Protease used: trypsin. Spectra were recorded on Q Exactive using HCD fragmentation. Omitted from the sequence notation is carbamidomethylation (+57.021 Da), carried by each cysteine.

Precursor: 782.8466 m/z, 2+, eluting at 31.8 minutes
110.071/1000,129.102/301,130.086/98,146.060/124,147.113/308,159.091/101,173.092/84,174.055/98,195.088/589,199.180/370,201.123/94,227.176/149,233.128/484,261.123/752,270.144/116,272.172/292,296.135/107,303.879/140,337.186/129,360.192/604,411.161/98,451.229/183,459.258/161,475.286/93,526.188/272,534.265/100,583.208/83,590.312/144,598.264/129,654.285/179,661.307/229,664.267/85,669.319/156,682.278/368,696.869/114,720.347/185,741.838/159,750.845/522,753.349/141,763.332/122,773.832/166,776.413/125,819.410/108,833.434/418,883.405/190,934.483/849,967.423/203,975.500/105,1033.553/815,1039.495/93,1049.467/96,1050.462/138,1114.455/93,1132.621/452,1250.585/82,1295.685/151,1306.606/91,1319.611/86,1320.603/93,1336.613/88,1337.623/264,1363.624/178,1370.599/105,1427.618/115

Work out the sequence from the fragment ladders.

Precursor neutral mass is 1563.679 Da (m/z 782.8466, charge state 2+).

y ladder, starting at 19.018 for water plus a proton, read from the C-terminus:
y1 147.113: +128.095 = K
y2 337.186: +190.073 = W(+3.99)
y3 451.229: +114.043 = N
y4 598.264: +147.035 = M(+15.99)
y6 883.405: +285.141 = a mass that would fit E + R, or V + W
y ion 1039.495: +156.090 = a mass that would fit R, or G + V
y ion 1370.599: +331.104 = an unread stretch
y ion 1427.618: +57.019 = G
Gap between the last y ion and the whole peptide (MH+): 137.07 = H

With a proton (1.007) as the starting point, the b ladder from the N-terminus reads:
b2 195.088: +194.081 = a mass that would fit G + H
b3 296.135: +101.047 = T
b4 411.161: +115.026 = D
b5 526.188: +115.027 = D
b6 583.208: +57.020 = G
b7 682.278: +99.070 = V
b9 967.423: +285.145 = a mass that would fit E + R, or V + W
b10 1114.455: +147.032 = M(+15.99)
What is left from the last b ion to MH+ less water: 432.22 = an unread stretch

Result: HGTDDGV(285.145 Da)M[Oxidation]NW[Trp->Kynurenin]K, incomplete where a mass is shown.

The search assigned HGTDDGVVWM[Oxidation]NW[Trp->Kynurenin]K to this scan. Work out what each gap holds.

285.145 = VW (calculated 285.148)
Total: 1563.678 Da calculated, 1563.679 Da from the precursor.

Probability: 90%
Fragment annotation: {"110.071": "immonium H", "129.102": "y1-H2O", "130.086": "y1-NH3", "147.113": "y1", "159.091": "immonium W", "195.088": "b2", "296.135": "b3", "337.186": "y2", "411.161": "b4", "451.229": "y3", "526.188": "b5", "534.265": "y4-CH4SO", "583.208": "b6", "598.264": "y4", "654.285": "a7", "664.267": "b7-H2O", "682.278": "b7", "720.347": "y5-CH4SO", "750.845": "precursor-CH4SO 2+", "763.332": "b8-H2O", "773.832": "precursor-H2O 2+", "819.410": "y6-CH4SO", "883.405": "y6", "967.423": "b9", "975.500": "y8-CH4SO", "1039.495": "y8", "1050.462": "b10-CH4SO", "1114.455": "b10", "1306.606": "y11-CH4SO", "1363.624": "y12-CH4SO", "1370.599": "y11", "1427.618": "y12"}